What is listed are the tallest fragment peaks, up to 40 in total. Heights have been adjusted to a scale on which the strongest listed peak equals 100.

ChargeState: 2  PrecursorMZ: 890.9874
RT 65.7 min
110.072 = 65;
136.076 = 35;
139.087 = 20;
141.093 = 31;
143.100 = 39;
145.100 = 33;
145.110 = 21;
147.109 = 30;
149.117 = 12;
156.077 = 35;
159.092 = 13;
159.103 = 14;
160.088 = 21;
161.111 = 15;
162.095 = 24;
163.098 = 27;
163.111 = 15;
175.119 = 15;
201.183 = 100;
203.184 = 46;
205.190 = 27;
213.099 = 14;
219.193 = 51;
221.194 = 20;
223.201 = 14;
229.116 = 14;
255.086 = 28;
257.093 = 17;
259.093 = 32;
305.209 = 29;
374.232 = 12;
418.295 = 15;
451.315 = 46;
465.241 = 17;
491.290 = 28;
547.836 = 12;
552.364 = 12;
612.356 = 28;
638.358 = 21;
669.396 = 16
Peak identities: 159.092 immonium W, 451.315 y1, 491.290 b1, 552.364 y2, 638.358 b2
Leading candidate: [iTRAQ8plex]-WFVFDTETK[iTRAQ8plex] (good)
PTMs: an iTRAQ 8-plex tag on the N-terminus and an iTRAQ 8-plex tag on K9
Elemental formula: C71[13C]14H125N17[15N]2O22
Share of listed intensity explained: 11%
Backbone bonds with an ion: 4 of 8
Protein match: Echinoderm microtubule-associated protein-like 1 (EML1, O00423)
Residues: 608-616

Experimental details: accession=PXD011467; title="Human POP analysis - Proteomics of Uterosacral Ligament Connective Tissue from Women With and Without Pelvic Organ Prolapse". Sample species: Homo sapiens. The study looks for proteins that differ in uterosacral ligament connective tissue between women with pelvic organ prolapse and control women. Tissue from four prolapse patients and four controls was labelled with iTRAQ, and the labelled samples were pooled and analysed together; candidates were checked by western blot. Sample details: material: uterosacral ligament connective tissue. The peptides result from digestion with trypsin. Instrument used: Q Exactive.